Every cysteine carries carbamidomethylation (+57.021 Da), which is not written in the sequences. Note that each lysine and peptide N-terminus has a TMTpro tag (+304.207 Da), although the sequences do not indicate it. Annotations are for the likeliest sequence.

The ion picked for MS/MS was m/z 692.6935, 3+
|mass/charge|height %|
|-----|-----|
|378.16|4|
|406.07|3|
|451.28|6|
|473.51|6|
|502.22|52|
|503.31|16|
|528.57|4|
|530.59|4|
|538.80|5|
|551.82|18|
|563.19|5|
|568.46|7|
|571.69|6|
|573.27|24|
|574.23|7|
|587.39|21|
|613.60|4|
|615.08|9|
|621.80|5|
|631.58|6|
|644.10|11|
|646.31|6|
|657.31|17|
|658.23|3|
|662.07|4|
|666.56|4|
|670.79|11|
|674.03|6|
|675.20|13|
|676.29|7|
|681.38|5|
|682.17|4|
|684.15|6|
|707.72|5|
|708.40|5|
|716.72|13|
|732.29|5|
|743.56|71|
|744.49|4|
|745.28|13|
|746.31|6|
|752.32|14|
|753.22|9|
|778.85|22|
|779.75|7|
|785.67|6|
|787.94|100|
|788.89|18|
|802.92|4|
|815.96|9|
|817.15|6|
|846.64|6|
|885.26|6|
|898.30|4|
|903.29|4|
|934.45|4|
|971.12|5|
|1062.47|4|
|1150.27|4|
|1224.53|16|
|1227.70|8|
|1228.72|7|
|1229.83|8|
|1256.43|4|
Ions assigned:
787.94,b15++
743.56,b14-H2O++
502.22,y4
573.27,y5
778.85,b15-H2O++
587.39,b10++
551.82,b9++
657.31,b12-H2O++
503.31,y4 M+1
752.32,b14++
716.72,b13++
745.28,y7
644.10,y6 or y13++
574.23,y5 M+1
746.31,y7 M+1
732.29,b5
903.29,y9
Best hit: AGEGLGQQGASATAAPETR, 90%
Calculated mass: 2075.0568 Da; Precursor mass error: +0.9 ppm; Source protein: Ras-related protein Rab-32 (Rab32, Q9CZE3); Species: Mus musculus; Order not fixed by the main ion series: A1-L5, G6-G9, S11-A12, P16-R19

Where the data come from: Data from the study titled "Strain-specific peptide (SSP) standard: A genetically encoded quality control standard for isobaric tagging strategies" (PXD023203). The sample under study is from Mus musculus. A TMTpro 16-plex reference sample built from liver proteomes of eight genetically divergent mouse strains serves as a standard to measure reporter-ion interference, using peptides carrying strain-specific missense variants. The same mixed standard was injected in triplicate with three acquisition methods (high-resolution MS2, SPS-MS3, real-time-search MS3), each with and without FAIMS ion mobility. Enzyme: trypsin. How were the spectra acquired? On Orbitrap Eclipse, using CID. MS2 resolution: low (0.5 m/z tolerance).